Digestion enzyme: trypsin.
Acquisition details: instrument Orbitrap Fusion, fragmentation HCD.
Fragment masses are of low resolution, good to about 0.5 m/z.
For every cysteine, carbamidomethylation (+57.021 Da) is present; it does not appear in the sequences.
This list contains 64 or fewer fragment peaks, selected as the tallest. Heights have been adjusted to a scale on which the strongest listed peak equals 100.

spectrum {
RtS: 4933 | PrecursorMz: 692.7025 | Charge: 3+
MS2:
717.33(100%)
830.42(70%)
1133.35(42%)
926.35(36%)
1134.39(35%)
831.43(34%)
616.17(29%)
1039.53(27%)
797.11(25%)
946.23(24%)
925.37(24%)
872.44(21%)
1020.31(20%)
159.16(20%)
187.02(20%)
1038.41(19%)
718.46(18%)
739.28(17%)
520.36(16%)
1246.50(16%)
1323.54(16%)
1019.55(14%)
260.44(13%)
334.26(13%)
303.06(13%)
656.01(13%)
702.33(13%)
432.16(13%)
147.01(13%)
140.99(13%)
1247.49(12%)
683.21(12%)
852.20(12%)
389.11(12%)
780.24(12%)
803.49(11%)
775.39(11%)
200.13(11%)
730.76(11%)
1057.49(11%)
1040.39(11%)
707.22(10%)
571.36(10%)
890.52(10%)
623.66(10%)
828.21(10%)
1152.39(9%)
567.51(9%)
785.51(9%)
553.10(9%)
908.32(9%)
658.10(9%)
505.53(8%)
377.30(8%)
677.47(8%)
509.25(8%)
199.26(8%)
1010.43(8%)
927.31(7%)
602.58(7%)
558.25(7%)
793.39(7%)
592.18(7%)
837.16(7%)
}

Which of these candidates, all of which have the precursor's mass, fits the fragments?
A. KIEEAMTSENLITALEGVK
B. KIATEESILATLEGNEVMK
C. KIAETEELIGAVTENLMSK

A fits best. For the b and y ions, the match counts are 17 for A, 8 for B and 2 for C.

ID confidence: near certain
Ion assignments: 147.01 y1, 303.06 y3, 432.16 y4, 616.17 y6, 717.33 y7, 830.42 y8, 1057.49 y10, 571.36 b5, 702.33 b6, 803.49 b7, 890.52 b8, 1019.55 b9, 1133.35 b10, 567.51 b10²⁺, 1246.50 b11, 623.66 b11²⁺, 730.76 b13²⁺, 558.25 b10-H2O²⁺, 718.46 y7 isotope, 831.43 y8 isotope, 1134.39 b10 isotope, 1247.49 b11 isotope